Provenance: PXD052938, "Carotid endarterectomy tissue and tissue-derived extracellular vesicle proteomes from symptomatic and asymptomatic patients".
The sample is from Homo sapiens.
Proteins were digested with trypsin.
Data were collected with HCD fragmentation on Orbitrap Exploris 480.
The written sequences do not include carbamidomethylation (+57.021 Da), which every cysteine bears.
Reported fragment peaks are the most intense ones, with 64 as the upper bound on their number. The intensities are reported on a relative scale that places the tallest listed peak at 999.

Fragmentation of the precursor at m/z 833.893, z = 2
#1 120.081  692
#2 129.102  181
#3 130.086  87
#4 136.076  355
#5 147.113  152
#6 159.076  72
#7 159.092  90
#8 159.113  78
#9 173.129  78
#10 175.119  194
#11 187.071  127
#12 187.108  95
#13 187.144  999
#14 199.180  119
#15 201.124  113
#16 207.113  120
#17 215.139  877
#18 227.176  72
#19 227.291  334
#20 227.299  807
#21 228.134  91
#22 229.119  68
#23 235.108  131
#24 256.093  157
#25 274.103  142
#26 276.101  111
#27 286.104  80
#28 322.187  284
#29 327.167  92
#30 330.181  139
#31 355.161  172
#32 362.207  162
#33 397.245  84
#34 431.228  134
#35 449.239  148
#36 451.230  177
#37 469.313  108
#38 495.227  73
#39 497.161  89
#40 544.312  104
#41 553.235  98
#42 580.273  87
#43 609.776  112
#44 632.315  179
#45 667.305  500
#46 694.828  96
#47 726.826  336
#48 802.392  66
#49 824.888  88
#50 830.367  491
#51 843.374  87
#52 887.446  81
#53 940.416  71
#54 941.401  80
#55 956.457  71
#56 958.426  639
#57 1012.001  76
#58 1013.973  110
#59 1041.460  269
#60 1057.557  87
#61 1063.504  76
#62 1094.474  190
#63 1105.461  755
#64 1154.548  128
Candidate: TLFSLM(+15.99)QYSEEFR
Confidence in the match: high, 99%
Modified residues: oxidation on M6; Explained intensity: 66%; Backbone bonds with an ion: 11 of 12; Organism: Homo sapiens; Order not shown by the fragments: T1-L2
Ions assigned:
m/z 120.08: immonium F
m/z 136.08: immonium Y
m/z 173.13: internal SL-28
m/z 175.12: y1
m/z 187.14: a2
m/z 201.12: internal SL
m/z 207.11: internal FS-28
m/z 215.14: b2
m/z 235.11: internal FS
m/z 276.10: internal M(+15.99)Q
m/z 322.19: y2
m/z 362.21: b3
m/z 431.23: b4-18
m/z 449.24: b4
m/z 451.23: y3
m/z 495.23: internal FSLM(+15.99)
m/z 544.31: b5-18
m/z 553.24: y8^2
m/z 580.27: y4
m/z 609.78: y9^2
m/z 667.31: y5
m/z 694.83: y11-64^2
m/z 726.83: y11^2
m/z 824.89: parent-18^2
m/z 830.37: y6
m/z 940.42: y7-18
m/z 941.40: y7-17
m/z 958.43: y7
m/z 1041.46: y8-64
m/z 1105.46: y8
m/z 1154.55: y9-64